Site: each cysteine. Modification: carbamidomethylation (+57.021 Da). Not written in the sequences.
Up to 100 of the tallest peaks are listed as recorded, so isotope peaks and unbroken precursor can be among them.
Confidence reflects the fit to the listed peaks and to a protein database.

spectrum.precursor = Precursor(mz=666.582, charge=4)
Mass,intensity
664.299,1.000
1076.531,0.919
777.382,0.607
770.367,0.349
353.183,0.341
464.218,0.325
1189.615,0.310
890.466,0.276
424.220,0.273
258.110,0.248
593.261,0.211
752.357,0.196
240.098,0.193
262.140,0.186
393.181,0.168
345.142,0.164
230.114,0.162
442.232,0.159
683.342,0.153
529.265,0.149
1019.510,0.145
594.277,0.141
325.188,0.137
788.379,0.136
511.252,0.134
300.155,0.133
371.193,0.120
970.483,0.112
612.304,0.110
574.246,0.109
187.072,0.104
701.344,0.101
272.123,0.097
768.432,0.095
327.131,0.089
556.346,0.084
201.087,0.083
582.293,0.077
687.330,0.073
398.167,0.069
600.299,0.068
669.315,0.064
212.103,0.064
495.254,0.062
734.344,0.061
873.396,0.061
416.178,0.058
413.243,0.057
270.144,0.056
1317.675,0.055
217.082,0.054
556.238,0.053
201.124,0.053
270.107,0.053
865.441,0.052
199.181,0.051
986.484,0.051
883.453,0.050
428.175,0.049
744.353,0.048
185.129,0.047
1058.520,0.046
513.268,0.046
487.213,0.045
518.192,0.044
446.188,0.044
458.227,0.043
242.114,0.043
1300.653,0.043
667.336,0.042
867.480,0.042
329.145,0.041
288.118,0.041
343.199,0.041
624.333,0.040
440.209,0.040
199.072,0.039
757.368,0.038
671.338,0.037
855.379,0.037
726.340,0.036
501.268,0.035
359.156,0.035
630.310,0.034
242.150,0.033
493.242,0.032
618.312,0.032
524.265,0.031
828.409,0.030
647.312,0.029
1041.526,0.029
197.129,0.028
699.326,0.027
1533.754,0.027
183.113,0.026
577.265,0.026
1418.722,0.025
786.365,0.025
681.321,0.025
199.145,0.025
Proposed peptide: EQIASTASISAADTQIGELIAEAMDK
Match confidence: 99%
Modified residues: none | Molecular formula: C111H187N29O44S | Intensity explained: 76% | Cleavages seen: 20 of 25 | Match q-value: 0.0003 | Protein: Chaperonin GroEL (groL1, A0ABY3Z162) | Order not fixed by the main ion series: E1-Q2, I9-A12, D25-K26
Annotation: 262.14 y2; 393.18 y3; 464.22 y4; 593.26 y5; 664.30 y6; 777.38 y7; 890.47 y8; 1019.51 y9; 1076.53 y10; 1189.62 y11; 1317.68 y12; 1418.72 y13; 1533.75 y14; 258.11 b2; 371.19 b3; 442.23 b4; 529.27 b5; 630.31 b6; 701.34 b7; 788.38 b8; 1058.52 y10-18; 1300.65 y12-17; 240.10 b2-18; 353.18 b3-18; 424.22 b4-18; 511.25 b5-18; 612.30 b6-18; 683.34 b7-18; 770.37 b8-18; 883.45 b9-18; 970.48 b10-18; 1041.53 b11-18; 230.11 a2; 343.20 a3; 501.27 a5; 183.11 internal SI-18; 185.13 internal IA; 187.07 internal AD; 199.07 internal DT-18; 201.09 internal AE; 201.12 internal SI; 217.08 internal DT; 242.15 internal QI; 270.11 internal ADT-18; 272.12 internal AEA; 288.12 internal ADT; 300.16 internal IGE; 327.13 internal DTQ-18; 345.14 internal DTQ; 359.16 internal AADT; 413.24 internal IGEL; 416.18 internal ADTQ; 458.23 internal DTQI

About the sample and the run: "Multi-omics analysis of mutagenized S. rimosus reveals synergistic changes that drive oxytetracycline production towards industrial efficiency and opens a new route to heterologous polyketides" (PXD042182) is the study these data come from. Origin (species): Streptomyces rimosus subsp. rimosus. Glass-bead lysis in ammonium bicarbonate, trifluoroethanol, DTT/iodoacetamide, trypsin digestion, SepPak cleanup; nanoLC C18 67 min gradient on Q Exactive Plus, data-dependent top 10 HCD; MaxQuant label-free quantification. Sample details: material: cells. Digestion of the proteins employed trypsin. Note that fragments of known charge are reported as if singly charged.